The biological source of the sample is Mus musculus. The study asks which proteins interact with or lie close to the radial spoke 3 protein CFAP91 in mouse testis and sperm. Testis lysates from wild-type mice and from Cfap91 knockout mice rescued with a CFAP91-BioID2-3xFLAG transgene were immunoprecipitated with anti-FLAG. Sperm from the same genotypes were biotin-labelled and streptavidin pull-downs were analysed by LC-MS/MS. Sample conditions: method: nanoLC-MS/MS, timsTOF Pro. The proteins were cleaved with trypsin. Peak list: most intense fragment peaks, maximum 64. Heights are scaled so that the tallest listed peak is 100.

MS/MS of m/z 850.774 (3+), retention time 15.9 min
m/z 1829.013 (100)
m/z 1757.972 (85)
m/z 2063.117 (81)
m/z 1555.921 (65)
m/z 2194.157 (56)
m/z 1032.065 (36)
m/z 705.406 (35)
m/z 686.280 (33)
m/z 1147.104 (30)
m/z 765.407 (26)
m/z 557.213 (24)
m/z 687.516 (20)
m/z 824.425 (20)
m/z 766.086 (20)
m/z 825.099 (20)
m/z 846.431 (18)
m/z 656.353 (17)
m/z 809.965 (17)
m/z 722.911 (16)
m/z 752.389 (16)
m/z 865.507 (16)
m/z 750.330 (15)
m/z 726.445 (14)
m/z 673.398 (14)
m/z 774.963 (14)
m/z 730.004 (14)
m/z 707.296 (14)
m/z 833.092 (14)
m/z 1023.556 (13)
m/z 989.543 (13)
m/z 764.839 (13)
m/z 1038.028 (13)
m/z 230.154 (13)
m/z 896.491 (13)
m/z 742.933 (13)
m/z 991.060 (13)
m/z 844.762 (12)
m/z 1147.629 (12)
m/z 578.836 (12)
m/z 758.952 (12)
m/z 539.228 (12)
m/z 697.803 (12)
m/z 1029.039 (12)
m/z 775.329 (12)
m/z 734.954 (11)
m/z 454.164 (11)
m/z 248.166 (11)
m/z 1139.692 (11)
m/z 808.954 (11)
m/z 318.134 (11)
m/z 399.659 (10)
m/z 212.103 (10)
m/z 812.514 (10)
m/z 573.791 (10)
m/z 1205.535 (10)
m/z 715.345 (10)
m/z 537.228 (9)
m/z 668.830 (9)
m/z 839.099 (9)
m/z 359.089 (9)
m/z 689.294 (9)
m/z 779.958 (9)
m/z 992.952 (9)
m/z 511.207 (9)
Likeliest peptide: [Carbamidomethyl]-EATESFASDPILYRPVAVALDTK
ID confidence: outside chance
Lower-ranked matches: E[Carbamidomethyl]ATESFASDPILYRPVAVALDTK - outside chance
Observed mass: 2549.300 Da
Fragment annotation (first sequence): 673.398: y12++, 1555.921: y14, 1757.972: y16, 1829.013: y17, 2063.117: y19, 1032.065: y19++, 1147.104: y21++, 1205.535: b11, 1038.028: b19++, 230.154: y2-H2O, 1023.556: y19-NH3++, 557.213: b5-H2O, 775.329: b7-H2O, 844.762: parent-H2O+++